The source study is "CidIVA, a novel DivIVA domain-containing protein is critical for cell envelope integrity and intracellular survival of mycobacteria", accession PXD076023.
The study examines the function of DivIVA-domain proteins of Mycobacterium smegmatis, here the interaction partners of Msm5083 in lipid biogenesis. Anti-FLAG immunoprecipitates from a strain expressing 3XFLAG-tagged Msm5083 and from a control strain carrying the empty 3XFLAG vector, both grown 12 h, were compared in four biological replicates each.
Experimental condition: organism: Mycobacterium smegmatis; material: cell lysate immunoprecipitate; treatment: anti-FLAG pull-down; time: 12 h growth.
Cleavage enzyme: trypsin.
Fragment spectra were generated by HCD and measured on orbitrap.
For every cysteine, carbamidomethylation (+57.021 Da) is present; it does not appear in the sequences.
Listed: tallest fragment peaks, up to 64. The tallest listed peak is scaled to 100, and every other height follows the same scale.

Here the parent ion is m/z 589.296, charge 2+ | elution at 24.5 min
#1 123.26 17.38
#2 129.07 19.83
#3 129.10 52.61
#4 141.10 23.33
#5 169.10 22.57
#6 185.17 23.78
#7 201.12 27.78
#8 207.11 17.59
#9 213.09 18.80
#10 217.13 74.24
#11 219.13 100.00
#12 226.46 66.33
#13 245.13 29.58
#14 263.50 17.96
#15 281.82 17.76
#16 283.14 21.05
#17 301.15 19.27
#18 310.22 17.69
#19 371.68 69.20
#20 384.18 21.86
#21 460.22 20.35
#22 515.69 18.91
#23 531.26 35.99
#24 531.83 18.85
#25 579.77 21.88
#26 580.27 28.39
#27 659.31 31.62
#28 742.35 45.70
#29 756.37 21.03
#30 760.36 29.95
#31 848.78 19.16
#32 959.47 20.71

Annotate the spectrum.
y2 +TV	219.13
b2 +PF	245.13
b5 +SGA	460.22
b6 +A	531.26
b7 +Q	659.31
b8 +T	760.36
b10 +AQ	959.47
y2-H2O	201.12
b8-H2O	742.35
a2	217.13
int(GA)	129.07
int(AQT-H2O)	283.14
int(AQT)	301.15

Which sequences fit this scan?
  PFSGAAQTAQTV [near certain]